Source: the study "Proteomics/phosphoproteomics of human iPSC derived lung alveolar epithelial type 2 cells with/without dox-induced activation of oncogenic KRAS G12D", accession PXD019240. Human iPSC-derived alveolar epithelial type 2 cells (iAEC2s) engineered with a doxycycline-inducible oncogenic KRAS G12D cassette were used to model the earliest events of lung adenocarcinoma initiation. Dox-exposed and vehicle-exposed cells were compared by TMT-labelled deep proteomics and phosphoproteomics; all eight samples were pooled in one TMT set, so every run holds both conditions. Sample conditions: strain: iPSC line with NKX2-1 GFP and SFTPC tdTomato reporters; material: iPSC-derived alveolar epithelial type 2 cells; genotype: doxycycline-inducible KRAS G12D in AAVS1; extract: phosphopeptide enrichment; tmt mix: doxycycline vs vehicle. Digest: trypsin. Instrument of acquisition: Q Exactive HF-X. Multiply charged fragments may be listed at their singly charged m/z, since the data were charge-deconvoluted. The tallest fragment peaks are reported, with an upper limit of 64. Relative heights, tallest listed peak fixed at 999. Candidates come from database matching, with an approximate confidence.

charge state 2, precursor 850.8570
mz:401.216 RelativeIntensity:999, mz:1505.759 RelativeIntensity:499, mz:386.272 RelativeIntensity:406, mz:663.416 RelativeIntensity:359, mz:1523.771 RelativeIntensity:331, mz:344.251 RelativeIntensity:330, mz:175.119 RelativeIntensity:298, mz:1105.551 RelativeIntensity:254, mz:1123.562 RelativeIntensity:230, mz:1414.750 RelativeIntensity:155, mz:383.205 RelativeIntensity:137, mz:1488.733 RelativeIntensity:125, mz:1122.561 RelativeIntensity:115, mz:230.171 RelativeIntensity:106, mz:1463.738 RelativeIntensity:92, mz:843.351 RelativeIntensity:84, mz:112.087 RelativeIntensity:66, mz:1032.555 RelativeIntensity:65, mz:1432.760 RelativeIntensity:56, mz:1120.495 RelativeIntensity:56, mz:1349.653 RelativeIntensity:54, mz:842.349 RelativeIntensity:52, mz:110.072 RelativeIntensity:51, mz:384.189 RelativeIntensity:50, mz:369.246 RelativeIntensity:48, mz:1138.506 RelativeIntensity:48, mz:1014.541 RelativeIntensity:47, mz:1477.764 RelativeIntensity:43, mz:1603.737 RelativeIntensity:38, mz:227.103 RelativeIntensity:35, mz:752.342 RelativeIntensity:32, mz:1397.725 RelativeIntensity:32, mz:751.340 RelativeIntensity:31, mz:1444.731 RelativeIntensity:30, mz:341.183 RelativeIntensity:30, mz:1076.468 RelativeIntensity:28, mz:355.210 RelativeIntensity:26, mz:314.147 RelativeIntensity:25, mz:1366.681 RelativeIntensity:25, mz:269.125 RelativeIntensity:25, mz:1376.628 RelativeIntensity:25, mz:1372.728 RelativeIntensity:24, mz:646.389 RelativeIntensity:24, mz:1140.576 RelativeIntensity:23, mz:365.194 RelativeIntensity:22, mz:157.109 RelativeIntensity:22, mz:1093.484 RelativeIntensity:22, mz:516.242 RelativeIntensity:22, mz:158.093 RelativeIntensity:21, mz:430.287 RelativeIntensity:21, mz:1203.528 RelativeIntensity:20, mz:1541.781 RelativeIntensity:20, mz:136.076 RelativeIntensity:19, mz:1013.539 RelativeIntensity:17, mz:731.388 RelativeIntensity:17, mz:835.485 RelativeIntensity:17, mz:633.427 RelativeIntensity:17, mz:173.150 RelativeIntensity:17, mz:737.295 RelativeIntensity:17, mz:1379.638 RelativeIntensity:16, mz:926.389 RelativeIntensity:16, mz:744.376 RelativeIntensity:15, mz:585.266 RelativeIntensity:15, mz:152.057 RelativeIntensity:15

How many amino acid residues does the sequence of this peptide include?
11 amino acid residues.

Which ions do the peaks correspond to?
* 112.087 = imm. R-17
* 157.109 = y(1)-18
* 158.093 = y(1)-17
* 175.119 = y(1)
* 230.171 = cleaved tag
* 383.205 = y(3)-18
* 384.189 = y(3)-17
* 386.272 = b(1)
* 401.216 = y(3)
* 516.242 = y(4)
* 585.266 = y(5)-98
* 663.416 = b(4)-98
* 744.376 = b(4)-17
* 842.349 = parent-17^2

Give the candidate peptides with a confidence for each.
(+229.16)-RPPT(+79.97)PC(+57.02)S(+79.97)DPER [99%]

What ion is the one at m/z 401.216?
The ion y(3) accounts for m/z 401.216: the last 3 residues (PER), charge 1+.

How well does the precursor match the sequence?
Theoretical m/z = 850.8569, thus error = +0.1 ppm.